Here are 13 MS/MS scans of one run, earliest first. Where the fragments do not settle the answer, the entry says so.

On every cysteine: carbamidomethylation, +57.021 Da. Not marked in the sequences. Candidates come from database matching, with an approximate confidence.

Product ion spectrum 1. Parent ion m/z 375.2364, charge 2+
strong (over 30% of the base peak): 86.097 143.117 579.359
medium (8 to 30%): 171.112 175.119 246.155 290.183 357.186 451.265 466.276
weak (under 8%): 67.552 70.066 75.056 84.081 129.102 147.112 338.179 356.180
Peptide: no confident match
Measured neutral mass: 748.458 Da

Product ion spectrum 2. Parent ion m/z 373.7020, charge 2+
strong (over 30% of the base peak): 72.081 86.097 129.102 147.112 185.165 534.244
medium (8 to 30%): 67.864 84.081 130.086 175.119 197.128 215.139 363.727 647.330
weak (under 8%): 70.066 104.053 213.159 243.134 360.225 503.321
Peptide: VLGNMGR
Assignment confidence: weak, 50%
Measured neutral mass: 745.389 Da
Fragment assignments: imm V = 72.08, imm L/I = 86.10, y5 = 534.24, a2 = 185.17, y1 = 175.12, y6 = 647.33, b2 = 213.16, imm M = 104.05

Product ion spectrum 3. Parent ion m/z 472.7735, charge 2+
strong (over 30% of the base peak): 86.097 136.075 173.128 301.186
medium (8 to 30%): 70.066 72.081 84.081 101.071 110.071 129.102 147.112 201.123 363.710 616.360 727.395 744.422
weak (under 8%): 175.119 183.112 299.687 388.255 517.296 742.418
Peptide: TVQVEGALK
Assignment confidence: strong, 95%
Formula: C41H73N11O14 | Protein: Chromosomal replication initiator protein DnaA (dnaA, P0A116) | Measured neutral mass: 943.532 Da
Fragment assignments: a2 = 173.13, imm L/I = 86.10, a3 = 301.19, b2 = 201.12, y7 = 744.42, y1-18 = 129.10, imm V = 72.08, imm Q = 101.07, y7-18^2+ = 363.71, y7-17 = 727.40, imm K-17 = 84.08, y1 = 147.11, y6 = 616.36, y5 = 517.30, y4 = 388.26, b2-18 = 183.11

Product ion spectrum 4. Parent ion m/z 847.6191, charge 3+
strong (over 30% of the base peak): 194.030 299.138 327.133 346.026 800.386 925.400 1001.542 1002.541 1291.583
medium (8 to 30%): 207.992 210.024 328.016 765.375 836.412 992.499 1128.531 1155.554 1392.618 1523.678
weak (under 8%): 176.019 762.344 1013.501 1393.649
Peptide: unidentified
Measured neutral mass: 2539.835 Da

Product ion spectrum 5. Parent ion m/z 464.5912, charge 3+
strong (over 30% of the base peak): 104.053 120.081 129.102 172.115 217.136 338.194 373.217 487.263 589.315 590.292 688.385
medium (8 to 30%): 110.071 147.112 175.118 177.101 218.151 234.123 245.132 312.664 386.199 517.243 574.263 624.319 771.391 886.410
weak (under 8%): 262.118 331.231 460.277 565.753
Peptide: unidentified
Measured neutral mass: 1390.752 Da

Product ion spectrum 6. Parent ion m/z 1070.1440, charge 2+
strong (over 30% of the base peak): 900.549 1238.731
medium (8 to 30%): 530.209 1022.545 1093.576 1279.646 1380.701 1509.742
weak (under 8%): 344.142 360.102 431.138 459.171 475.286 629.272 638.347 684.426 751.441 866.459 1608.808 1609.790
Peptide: no confident match
Measured neutral mass: 2138.273 Da

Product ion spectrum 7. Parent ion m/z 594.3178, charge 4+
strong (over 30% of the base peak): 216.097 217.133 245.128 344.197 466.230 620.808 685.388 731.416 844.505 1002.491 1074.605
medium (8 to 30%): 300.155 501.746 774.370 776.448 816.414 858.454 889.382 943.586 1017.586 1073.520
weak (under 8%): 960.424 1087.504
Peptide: unidentified
Measured neutral mass: 2373.242 Da

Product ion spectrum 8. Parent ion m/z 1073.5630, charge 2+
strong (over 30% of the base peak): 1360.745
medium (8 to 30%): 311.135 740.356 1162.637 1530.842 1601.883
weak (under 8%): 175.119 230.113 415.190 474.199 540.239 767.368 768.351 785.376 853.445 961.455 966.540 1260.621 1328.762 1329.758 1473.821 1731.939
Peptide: not identified
Measured neutral mass: 2145.111 Da

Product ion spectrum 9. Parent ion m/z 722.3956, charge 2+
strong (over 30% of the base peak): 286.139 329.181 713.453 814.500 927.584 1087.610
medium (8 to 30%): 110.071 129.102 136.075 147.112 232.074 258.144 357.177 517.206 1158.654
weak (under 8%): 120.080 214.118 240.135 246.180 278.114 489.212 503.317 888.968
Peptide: ADVALRVTGDEAVK
Assignment confidence: weak, 55%
Measured neutral mass: 1442.777 Da
Fragment assignments: y10 = 1087.61, b3 = 286.14, a4 = 329.18, b4 = 357.18, y11 = 1158.65, a3 = 258.14, y1-18 = 129.10, y1 = 147.11, y2 = 246.18

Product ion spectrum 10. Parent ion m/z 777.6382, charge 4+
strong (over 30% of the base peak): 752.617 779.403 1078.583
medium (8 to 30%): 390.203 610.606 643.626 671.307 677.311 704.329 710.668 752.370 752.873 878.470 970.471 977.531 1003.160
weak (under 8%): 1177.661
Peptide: not identified
Measured neutral mass: 3106.524 Da

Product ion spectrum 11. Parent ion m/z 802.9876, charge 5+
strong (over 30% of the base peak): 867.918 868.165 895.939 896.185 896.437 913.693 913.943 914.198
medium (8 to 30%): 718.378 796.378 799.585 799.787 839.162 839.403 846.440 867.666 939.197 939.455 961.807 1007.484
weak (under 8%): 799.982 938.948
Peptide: unassigned
Measured neutral mass: 4009.902 Da

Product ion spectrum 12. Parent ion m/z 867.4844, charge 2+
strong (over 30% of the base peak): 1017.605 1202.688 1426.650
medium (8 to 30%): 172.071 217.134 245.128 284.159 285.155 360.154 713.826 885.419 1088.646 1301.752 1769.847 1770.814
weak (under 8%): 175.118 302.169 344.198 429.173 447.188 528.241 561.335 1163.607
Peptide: LSTMVNAPVFISSIVR
Assignment confidence: strong, 90%
Formula: C78H132N20O22S | Protein: Endolytic peptidoglycan transglycosylase RlpA (rlpA, Q88DM1) | Measured neutral mass: 1732.954 Da
Fragment assignments: y9 = 1017.61, y11 = 1202.69, int. VNA = 285.16, y10 = 1088.65, y12 = 1301.75, b3-18 = 284.16, y1 = 175.12, int. PVF = 344.20, b3 = 302.17, y5 = 561.34

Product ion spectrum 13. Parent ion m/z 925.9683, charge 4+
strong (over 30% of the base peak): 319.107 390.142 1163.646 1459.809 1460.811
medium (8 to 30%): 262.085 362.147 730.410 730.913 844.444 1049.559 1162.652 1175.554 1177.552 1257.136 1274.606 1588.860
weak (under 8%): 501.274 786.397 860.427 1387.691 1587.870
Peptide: no confident match
Measured neutral mass: 3699.844 Da

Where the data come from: In terms of species, the sample is from Pseudomonas putida KT2440. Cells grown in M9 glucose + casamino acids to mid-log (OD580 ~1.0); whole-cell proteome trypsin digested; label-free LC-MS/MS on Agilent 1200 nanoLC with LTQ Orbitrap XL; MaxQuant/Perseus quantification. The sample: strain: PaW85 (KT2440 isogenic); material: whole cells; genotype: rluA deletion; medium: M9 glucose + casamino acids; time: mid-log phase. Digested with trypsin. Mass spectrometer used: LTQ Orbitrap XL.